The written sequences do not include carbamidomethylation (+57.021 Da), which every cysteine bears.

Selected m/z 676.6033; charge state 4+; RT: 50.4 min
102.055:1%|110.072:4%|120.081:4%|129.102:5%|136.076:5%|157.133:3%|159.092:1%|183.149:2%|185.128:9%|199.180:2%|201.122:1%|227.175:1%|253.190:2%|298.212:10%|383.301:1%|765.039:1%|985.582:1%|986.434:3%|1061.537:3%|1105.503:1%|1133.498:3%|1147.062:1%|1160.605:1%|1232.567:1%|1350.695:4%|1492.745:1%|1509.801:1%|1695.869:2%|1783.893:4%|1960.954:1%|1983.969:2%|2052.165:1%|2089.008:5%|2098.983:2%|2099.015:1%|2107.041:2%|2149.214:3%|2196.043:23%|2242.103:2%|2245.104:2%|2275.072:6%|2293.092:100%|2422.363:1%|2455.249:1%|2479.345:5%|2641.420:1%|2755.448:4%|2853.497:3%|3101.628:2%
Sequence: LALLPPDAEGPHGQFVSEKRVEQW (very likely)
Calculated monoisotopic mass: 2702.3816 Da
Matched intensity: 73%
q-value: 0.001
Precursor neutral mass: 2702.384 Da
Stretches of unproven order: L1-A2, A8-E9, G10-H12, G13-F15, S17-W24
Annotated peaks: 102.055 Imm-E, 110.072 Imm-H, 120.081 Imm-F, 157.133 a2, 159.092 Imm-W, 185.128 b2, 199.180 int(LL-CO), 227.175 int(LL), 298.212 b3, 765.039 y20^3, 1061.537 y8, 1147.062 y20^2, 1160.605 y9, 1492.745 y12, 1783.893 y15, 1983.969 y17, 2098.983 y18, 2196.043 y19, 2275.072 y20-H2O, 2293.092 y20

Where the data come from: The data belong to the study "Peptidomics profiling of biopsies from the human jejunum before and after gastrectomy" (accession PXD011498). Taxonomy: Homo sapiens. Sample details: material: jejunum biopsy tissue; extract: peptides, guanidine HCl homogenate, acetonitrile precipitation, HLB solid phase extraction, reduced and alkylated. A protease was not used on the sample before the peptides were measured. Mass spectrometer: Q Exactive.